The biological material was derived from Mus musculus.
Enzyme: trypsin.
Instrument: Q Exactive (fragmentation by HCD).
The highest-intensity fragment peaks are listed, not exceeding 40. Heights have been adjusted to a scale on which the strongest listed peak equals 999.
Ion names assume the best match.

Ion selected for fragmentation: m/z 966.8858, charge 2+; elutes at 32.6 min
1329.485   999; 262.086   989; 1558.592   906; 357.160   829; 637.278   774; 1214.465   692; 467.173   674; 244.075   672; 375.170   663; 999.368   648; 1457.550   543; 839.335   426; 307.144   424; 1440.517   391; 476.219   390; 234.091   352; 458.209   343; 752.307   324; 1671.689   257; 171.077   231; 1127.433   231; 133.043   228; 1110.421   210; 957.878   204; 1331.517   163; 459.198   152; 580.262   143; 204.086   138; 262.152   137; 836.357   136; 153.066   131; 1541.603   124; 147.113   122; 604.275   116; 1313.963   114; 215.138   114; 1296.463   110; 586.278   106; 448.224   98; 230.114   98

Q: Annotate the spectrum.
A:
| m/z | ion |
|---|---|
| 133.043 | a1 |
| 147.113 | y1 |
| 215.138 | TL internal |
| 230.114 | TQ internal |
| 234.091 | a2 |
| 244.075 | b2-H2O |
| 262.086 | b2 |
| 307.144 | y2 |
| 357.160 | b3-H2O |
| 375.170 | b3 |
| 448.224 | a4 |
| 458.209 | b4-H2O |
| 467.173 | y3 |
| 476.219 | b4 |
| 580.262 | y4 |
| 604.275 | b5 |
| 637.278 | y5 |
| 752.307 | y6 |
| 836.357 | y14^2 |
| 839.335 | y7 |
| 957.878 | p-H2O^2 |
| 999.368 | y8 |
| 1110.421 | y9-NH3 |
| 1127.433 | y9 |
| 1214.465 | y10 |
| 1329.485 | y11 |
| 1440.517 | y12-NH3 |
| 1457.550 | y12 |
| 1558.592 | y13 |
| 1671.689 | y14 |

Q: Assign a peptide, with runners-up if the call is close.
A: C[+57.0215]TLTQDSQC[+57.0215]SDGLC[+57.0215]C[+57.0215]K
Match confidence: 0.99

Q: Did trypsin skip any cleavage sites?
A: No, none.

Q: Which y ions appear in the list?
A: y1, y2, y3, y4, y5, y6, y7, y8, y9, y10, y11, y12, y13 and y14.